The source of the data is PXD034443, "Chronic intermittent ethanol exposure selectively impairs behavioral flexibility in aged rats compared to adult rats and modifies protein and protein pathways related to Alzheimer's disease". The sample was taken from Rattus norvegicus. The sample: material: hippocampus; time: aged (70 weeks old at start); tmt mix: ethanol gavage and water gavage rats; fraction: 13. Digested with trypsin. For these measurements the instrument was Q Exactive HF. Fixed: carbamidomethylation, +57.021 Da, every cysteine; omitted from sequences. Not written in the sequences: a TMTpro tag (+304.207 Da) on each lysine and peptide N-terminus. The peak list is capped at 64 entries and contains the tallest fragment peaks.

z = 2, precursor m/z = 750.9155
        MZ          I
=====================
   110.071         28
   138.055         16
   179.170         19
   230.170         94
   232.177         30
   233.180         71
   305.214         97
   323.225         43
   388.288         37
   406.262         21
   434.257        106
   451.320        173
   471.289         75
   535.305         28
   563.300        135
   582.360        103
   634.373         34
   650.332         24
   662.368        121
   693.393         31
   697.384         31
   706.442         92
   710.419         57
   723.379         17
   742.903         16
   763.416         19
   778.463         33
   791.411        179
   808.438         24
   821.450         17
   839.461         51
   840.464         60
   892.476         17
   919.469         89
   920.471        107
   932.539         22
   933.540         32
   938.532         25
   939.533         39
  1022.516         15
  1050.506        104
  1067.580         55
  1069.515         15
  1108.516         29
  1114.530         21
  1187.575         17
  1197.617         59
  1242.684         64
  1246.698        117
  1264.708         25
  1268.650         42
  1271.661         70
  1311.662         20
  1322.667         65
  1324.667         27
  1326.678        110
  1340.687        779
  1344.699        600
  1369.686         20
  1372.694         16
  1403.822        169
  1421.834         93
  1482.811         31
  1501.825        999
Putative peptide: EEVEQMK - very high, 99%
PTMs: only the fixed ones
Chemical formula: C52[13C]14H111N11[15N]4O21S
Mass error: +0.9 ppm
Cleavages seen: 6 of 6
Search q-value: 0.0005
Source protein: Hsp70-binding protein 1 (Hspbp1, Q6IMX7)
Species: Rattus norvegicus
Neutral mass: 1499.816 Da
Order not shown by the fragments: none
Explained peaks:
305.214,cleaved tag
406.262,a1
434.257,b1
451.320,y1
535.305,a2
563.300,b2
582.360,y2
634.373,a3
662.368,b3
693.393,y3-17
710.419,y3
763.416,a4
791.411,b4
821.450,y4-18
839.461,y4
919.469,b5
938.532,y5
1022.516,a6
1050.506,b6
1067.580,y6